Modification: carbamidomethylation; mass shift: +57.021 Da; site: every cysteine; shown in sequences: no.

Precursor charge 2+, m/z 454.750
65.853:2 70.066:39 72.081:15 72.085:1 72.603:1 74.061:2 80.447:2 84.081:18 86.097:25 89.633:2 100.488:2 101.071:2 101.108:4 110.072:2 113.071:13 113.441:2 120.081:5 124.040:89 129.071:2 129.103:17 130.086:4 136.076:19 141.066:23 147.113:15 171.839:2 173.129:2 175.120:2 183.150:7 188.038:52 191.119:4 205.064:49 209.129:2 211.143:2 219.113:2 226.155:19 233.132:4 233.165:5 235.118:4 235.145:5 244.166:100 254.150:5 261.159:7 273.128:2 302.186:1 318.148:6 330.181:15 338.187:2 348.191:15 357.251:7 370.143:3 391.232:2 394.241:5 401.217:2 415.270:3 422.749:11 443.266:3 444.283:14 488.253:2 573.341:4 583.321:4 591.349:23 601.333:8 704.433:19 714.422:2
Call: GM[+15.9949]LFSLPK
Probability correct: 0.99
Calculated mass: 907.4837 Da
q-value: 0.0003
Organism: Trichuris suis
Identified fragments: 70.066 -> imm. P, 84.081 -> imm. K-NH3, 86.097 -> imm. L/I, 101.108 -> imm. K, 120.081 -> imm. F, 129.103 -> y1-H2O, 130.086 -> y1-NH3, 141.066 -> b2-CH4SO, 147.113 -> y1, 183.150 -> internal LP-CO, 205.064 -> b2, 211.143 -> internal LP, 226.155 -> y2-H2O, 233.165 -> internal LF-CO, 244.166 -> y2, 254.150 -> b3-CH4SO, 261.159 -> internal LF, 318.148 -> b3, 330.181 -> internal LFS-H2O, 348.191 -> internal LFS, 357.251 -> y3, 401.217 -> b4-CH4SO, 422.749 -> prec-CH4SO++, 444.283 -> y4, 488.253 -> b5-CH4SO, 573.341 -> y5-H2O, 591.349 -> y5, 601.333 -> b6-CH4SO, 704.433 -> y6

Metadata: Taxonomy: Trichuris suis. Protein digestion was performed with trypsin. Run on Q Exactive.